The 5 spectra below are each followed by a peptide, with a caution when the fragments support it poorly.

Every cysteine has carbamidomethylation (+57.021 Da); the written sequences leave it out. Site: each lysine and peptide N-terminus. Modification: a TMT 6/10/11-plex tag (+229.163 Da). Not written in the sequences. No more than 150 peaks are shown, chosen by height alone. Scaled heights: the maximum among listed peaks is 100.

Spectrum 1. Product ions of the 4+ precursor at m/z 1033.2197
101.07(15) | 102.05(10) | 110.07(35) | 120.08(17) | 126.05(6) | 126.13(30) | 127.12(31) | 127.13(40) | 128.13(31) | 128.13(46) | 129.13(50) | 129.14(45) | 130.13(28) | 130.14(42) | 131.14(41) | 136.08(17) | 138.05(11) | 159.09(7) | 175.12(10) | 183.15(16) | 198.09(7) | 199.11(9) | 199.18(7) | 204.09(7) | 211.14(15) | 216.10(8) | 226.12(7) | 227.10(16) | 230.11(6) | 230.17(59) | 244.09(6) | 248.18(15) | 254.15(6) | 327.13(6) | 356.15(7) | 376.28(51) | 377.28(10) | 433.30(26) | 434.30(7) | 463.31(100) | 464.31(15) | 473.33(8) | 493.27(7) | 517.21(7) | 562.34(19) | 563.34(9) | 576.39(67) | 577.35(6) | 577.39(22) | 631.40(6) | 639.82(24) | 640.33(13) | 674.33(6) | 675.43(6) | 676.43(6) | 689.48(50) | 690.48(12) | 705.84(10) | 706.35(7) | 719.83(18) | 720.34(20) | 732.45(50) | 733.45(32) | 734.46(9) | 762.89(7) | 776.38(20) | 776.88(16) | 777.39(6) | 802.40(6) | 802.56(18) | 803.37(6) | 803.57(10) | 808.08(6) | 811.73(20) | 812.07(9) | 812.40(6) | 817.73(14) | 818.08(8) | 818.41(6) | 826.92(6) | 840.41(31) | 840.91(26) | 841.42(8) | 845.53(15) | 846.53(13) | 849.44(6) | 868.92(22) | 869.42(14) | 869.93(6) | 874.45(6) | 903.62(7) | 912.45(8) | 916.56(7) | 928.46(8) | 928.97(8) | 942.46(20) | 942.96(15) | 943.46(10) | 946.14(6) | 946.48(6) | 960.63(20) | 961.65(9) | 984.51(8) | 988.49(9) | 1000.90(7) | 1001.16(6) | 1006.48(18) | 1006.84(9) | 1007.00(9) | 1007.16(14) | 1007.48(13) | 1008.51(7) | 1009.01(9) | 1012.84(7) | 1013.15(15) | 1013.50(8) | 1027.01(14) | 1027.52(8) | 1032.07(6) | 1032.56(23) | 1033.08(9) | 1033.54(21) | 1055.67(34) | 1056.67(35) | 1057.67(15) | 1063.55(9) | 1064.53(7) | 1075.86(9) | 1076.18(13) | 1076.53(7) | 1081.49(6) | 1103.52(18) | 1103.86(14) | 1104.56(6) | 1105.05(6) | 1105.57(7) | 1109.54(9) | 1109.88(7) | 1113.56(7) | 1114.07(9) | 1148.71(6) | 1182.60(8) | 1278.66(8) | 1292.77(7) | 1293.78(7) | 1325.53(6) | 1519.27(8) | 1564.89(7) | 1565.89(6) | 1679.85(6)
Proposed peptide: unassigned

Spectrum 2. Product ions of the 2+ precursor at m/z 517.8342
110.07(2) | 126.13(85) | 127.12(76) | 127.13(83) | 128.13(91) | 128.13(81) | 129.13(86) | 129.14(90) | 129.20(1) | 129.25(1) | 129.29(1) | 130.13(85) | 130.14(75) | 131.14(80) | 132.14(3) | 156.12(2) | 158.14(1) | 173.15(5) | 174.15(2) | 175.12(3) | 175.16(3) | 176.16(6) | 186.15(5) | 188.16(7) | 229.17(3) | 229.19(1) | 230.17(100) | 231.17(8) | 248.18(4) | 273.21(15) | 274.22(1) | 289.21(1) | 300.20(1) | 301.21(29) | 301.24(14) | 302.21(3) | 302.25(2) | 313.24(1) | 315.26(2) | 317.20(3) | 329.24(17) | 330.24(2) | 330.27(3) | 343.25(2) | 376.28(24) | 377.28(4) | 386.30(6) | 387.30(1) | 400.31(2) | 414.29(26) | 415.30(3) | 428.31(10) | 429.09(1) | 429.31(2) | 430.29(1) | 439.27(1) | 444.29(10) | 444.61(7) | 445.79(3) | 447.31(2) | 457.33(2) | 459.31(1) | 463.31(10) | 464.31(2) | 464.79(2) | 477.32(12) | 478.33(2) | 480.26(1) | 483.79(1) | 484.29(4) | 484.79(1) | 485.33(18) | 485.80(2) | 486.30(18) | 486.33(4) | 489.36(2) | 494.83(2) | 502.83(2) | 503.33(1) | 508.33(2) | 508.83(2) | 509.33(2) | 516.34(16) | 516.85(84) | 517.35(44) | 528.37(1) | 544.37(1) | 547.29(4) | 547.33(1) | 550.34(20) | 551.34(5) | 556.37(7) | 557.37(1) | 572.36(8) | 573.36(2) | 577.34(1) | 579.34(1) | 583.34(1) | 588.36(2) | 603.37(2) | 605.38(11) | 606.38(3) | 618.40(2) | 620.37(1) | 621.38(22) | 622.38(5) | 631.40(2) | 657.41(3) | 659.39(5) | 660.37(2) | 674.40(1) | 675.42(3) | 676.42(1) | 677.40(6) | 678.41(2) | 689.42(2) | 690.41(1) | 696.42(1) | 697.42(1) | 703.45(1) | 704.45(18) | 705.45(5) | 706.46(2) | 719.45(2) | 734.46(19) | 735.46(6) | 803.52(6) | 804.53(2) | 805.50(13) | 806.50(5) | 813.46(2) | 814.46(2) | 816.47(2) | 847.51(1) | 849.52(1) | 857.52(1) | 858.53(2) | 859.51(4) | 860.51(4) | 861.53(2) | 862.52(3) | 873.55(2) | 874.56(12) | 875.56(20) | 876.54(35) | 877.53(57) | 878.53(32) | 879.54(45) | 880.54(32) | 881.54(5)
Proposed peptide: not identified

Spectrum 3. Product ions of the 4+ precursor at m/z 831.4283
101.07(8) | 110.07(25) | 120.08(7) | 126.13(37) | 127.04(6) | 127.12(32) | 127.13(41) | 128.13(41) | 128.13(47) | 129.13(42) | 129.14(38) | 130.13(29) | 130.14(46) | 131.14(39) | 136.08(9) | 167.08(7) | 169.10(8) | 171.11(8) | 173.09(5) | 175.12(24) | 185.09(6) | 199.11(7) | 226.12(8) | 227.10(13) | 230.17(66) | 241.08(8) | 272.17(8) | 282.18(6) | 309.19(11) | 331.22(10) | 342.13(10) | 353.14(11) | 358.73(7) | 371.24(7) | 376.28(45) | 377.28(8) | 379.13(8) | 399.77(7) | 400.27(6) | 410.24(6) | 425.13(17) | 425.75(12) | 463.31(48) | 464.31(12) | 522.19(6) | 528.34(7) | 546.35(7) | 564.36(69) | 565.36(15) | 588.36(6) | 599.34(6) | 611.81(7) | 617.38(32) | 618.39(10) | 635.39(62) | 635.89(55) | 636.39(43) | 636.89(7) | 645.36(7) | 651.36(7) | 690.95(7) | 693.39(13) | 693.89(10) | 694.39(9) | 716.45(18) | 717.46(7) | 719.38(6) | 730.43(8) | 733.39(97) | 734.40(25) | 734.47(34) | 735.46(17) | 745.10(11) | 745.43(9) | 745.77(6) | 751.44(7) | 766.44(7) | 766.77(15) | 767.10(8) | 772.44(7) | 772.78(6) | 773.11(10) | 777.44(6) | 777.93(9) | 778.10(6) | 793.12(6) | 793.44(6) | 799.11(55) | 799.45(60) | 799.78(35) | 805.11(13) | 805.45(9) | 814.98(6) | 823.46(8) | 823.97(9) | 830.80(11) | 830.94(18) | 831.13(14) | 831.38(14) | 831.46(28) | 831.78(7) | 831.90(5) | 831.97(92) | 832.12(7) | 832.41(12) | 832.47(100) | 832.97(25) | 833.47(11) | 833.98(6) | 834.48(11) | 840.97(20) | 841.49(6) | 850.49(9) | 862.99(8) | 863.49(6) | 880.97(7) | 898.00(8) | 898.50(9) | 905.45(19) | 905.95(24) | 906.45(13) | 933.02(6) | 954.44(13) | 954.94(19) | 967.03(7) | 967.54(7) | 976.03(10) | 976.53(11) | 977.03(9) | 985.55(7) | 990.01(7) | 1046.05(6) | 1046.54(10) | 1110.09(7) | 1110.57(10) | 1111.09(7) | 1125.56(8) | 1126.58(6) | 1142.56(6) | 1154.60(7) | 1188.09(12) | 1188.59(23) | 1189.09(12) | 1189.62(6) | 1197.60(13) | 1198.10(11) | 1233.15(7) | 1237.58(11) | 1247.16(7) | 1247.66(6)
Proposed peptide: none found

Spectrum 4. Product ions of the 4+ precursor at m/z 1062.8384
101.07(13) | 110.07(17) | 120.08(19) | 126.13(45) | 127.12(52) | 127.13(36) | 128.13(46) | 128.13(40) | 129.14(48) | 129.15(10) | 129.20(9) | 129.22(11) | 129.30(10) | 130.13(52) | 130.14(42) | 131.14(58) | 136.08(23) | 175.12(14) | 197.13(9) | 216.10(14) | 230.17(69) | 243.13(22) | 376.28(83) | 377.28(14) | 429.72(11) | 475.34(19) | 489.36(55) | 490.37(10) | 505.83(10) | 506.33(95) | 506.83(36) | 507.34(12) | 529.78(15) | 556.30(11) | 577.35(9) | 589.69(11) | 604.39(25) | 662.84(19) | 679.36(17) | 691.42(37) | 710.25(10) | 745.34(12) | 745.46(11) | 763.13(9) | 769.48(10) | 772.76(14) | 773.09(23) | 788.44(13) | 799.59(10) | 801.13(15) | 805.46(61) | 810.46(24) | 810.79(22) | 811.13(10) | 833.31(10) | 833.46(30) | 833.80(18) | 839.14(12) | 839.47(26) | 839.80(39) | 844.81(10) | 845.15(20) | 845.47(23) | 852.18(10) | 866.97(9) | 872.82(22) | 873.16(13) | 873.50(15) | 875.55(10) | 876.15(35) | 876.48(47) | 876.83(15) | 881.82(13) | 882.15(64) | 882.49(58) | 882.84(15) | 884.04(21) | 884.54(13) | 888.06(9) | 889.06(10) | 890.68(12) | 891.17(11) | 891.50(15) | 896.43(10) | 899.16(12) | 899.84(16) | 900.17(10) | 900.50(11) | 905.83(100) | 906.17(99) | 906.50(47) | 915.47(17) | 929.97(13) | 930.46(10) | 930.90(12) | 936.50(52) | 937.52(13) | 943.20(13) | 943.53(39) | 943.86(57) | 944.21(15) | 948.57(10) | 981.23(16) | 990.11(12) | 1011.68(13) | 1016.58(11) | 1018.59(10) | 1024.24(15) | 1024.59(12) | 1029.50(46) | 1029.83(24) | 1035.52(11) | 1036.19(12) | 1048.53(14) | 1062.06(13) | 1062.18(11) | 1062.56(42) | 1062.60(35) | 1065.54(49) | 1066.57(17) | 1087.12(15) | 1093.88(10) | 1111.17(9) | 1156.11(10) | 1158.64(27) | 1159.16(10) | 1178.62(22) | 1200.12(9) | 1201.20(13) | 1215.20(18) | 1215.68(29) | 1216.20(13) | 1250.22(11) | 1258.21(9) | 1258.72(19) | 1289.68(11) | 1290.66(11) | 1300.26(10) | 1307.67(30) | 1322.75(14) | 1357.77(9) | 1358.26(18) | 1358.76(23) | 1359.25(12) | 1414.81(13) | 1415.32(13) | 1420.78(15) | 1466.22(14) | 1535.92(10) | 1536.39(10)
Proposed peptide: unknown

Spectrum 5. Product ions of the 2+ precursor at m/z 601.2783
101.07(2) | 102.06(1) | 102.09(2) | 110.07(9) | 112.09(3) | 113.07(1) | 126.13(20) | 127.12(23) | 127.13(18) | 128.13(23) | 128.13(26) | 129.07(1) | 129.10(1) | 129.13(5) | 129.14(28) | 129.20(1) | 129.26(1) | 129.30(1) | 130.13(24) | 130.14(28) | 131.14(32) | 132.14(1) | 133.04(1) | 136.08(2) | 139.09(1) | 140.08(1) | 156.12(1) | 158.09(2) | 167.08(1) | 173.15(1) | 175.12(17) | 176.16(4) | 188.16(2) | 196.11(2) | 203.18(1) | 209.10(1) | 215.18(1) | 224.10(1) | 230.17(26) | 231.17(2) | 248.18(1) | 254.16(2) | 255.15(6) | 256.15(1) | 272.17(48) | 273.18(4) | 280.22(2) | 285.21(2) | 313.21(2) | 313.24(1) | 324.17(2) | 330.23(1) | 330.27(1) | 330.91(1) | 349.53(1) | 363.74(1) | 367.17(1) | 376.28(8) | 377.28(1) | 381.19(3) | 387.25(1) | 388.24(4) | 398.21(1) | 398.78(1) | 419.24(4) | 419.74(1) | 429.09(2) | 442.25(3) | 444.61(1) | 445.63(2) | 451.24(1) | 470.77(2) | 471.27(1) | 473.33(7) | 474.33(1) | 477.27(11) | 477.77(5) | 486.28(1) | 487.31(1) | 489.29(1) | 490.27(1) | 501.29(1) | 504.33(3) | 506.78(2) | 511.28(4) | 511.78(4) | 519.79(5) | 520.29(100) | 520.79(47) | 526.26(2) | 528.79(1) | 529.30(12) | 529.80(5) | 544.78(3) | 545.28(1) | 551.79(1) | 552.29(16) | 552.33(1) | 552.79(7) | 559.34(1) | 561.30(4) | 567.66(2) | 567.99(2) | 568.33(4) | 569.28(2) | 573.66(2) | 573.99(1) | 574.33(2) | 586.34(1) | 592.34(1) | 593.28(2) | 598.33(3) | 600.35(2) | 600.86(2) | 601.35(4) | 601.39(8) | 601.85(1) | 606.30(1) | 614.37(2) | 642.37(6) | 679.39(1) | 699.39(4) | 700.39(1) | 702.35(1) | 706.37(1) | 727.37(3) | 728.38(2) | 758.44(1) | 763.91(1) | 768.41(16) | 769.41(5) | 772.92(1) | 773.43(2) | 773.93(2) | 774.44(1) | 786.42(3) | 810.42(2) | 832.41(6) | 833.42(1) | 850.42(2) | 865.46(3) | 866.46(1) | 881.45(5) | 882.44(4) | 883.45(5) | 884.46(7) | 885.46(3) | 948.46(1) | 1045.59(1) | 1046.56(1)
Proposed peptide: SASSSGGS(+79.97)PR (confidence 50%); alternatively other (confidence 50%)
Peak assignments: 112.09 [Imm-R-NH3], 126.13 [reporter ion], 127.12 [reporter ion], 127.13 [reporter ion], 128.13 [reporter ion], 128.13 [reporter ion], 129.13 [reporter ion], 129.14 [reporter ion], 130.13 [reporter ion], 130.14 [reporter ion], 131.14 [reporter ion], 132.14 [reporter ion 13C], 158.09 [y1-NH3], 175.12 [y1], 230.17 [cleaved tag], 231.17 [cleaved tag 13C], 254.16 [y2-H2O], 255.15 [y2-NH3], 256.15 [y2-NH3 13C], 272.17 [y2], 273.18 [y2 13C], 388.24 [b2], 398.21 [y4-H3PO4], 552.29 [precursor-H3PO4++], 552.79 [precursor-H3PO4++ 13C], 706.37 [b6], 832.41 [b8-H3PO4], 833.42 [b8-H3PO4 13C]

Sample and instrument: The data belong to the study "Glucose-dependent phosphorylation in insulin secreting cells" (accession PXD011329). Sample species: Rattus norvegicus. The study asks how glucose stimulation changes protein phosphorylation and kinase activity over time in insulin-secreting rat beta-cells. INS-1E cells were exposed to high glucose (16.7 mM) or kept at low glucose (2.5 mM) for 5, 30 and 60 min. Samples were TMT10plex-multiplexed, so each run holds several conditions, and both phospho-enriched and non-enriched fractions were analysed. Proteolysis was carried out with trypsin. Acquisition was done on LTQ Orbitrap Elite.